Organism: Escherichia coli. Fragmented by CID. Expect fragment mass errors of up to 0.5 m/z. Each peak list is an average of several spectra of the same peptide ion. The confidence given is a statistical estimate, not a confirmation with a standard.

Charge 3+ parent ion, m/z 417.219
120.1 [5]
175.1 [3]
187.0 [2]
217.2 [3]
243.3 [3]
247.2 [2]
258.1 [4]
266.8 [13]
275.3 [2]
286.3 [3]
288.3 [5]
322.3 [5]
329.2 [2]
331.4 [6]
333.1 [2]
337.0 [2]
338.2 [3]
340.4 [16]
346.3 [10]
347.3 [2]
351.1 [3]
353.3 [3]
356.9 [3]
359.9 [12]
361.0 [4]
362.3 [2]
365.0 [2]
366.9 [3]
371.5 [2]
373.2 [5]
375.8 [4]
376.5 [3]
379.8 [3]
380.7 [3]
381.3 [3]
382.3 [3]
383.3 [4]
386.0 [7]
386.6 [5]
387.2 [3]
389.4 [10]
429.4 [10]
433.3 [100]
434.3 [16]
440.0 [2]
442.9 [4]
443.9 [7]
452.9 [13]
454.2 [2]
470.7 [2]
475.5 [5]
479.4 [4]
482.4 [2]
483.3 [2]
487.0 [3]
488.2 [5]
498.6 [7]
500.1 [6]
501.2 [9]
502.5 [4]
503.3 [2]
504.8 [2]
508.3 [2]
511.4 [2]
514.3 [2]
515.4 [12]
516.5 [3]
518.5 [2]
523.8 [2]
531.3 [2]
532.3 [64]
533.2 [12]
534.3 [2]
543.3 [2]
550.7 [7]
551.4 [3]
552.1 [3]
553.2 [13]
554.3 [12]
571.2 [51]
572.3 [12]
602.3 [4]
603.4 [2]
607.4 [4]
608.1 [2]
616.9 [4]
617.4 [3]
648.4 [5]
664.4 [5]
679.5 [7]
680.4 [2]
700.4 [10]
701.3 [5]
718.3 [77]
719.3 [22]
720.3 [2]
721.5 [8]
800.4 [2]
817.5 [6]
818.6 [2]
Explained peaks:
120.1	F immonium
266.8	y5++
340.4	y6++
346.3	y3
359.9	b6++
433.3	y4
434.3	y4 isotope
452.9	b8++
515.4	y5-NH3
516.5	y5-NH3 isotope
532.3	y5
533.2	y5 isotope
553.2	b5-H2O or y10-NH3++
571.2	b5
572.3	b5 isotope
679.5	y6
680.4	y6 isotope
700.4	b6-H2O
701.3	b6-H2O isotope
718.3	b6
719.3	b6 isotope
817.5	b7
818.6	b7 isotope
Shortlist:
- QLEEAFVSAQK: 99%
Modifications: none; Molecular formula: C55H88N14O19; Monoisotopic mass: 1248.6350 Da; Intensity explained: 63%; Bond coverage: 4 of 10; Source protein: Tryptophan synthase beta chain (trpB, P0A879); Taxon: Escherichia coli